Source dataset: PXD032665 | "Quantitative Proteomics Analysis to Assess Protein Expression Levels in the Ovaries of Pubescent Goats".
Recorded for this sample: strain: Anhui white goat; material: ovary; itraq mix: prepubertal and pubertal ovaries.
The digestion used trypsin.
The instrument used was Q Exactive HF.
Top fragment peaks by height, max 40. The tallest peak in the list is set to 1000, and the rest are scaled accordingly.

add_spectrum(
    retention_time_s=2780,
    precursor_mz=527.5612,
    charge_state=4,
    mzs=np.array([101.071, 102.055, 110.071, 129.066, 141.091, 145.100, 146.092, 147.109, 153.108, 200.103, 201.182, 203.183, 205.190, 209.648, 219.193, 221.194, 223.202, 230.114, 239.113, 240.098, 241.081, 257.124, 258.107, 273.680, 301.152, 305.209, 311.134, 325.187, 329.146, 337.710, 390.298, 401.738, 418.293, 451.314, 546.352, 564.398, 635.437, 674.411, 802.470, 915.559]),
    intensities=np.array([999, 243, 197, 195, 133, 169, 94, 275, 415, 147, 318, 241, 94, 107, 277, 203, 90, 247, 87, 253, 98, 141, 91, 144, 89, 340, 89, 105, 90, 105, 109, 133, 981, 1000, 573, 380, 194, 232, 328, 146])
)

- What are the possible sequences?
    (itraq8)-LQQQLTQAQEALK(itraq8), probability 99%

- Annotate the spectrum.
  immonium Q 101.071
immonium E 102.055
int. TQA 301.152
tag ion 305.209
int. AQE-H2O 311.134
int. AQE 329.146
a1 390.298
b1 418.293
y1 451.314
b2 546.352
y2 564.398
y3 635.437
b3 674.411
b4 802.470
b5 915.559

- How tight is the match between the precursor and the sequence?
  Since the calculated m/z is 527.5637, the error works out to -4.8 ppm.

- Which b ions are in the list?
  b1, b2, b3, b4 and b5.

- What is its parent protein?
  BHLH domain-containing protein (A0A8C2RTK5), residues 1184 to 1196; the same sequence is also encoded elsewhere (other genes: 3).